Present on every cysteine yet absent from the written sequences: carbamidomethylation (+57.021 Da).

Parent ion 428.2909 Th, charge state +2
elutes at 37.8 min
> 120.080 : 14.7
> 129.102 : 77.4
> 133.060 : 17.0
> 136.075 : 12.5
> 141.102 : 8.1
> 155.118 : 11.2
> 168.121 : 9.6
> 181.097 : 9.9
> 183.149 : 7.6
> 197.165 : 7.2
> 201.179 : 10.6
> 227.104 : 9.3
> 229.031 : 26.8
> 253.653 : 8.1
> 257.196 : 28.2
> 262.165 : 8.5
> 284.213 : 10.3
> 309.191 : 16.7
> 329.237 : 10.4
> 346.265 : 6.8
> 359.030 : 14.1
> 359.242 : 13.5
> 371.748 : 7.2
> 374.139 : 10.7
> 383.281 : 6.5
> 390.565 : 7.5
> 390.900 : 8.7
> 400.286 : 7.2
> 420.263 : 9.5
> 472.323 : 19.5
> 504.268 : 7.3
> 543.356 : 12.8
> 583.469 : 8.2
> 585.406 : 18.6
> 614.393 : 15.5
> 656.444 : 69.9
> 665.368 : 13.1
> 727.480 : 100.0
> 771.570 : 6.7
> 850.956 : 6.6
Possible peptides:
  KAAILARI, tentative
  KAALLLRA, tentative
More than one peptide fits the precursor and some of the fragments.
Fragment annotation for the first candidate:
  727.480 y7+
  656.444 y6+
  472.323 y4+
  585.406 y5+
  359.242 y3+

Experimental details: In terms of species, the sample is from Homo sapiens. The sample: material: frontal cortex; clinical group: Alzheimer's disease. The protein sample was treated with Lys-N for digestion. Precursors were fragmented using HCD; instrument: Orbitrap Eclipse.